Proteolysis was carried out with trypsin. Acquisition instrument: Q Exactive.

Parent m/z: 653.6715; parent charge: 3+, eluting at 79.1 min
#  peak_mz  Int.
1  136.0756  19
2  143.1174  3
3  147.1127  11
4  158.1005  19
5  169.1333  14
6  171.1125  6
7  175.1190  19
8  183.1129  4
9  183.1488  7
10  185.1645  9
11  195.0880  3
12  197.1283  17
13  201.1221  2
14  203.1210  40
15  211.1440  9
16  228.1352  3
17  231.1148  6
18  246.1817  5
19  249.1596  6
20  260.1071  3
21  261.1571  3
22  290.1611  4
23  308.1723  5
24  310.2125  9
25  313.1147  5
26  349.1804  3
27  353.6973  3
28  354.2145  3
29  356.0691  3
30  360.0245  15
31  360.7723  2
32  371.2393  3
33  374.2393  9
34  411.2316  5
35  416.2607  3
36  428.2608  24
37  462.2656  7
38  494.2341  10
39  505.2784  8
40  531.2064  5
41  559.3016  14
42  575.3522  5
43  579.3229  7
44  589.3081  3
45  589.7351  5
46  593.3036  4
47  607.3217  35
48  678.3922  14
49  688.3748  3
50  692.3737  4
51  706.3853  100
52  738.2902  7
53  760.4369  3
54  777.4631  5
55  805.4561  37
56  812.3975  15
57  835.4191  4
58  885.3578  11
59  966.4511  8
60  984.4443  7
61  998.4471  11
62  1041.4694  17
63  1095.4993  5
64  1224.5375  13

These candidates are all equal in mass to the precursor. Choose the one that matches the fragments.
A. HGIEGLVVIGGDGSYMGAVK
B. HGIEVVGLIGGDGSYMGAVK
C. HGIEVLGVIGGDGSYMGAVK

Answer: A

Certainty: almost certain, 99%
Marked peaks: [(136.0756, "Imm-Y"), (143.1174, "int. GI-CO"), (147.1127, "y(1)"), (171.1125, "int. GI"), (195.0880, "b(2)"), (228.1352, "int. IGG"), (246.1817, "y(2)"), (260.1071, "int. MGA"), (290.1611, "b(3)-H2O"), (308.1723, "b(3)"), (353.6973, "b(7)^2+"), (374.2393, "y(4)"), (494.2341, "b(5)"), (505.2784, "y(5)"), (579.3229, "a(6)"), (589.3081, "b(6)-H2O"), (607.3217, "b(6)"), (678.3922, "a(7)"), (688.3748, "b(7)-H2O"), (706.3853, "b(7)"), (777.4631, "a(8)"), (805.4561, "b(8)"), (812.3975, "y(8)"), (984.4443, "y(10)"), (1041.4694, "y(11)")]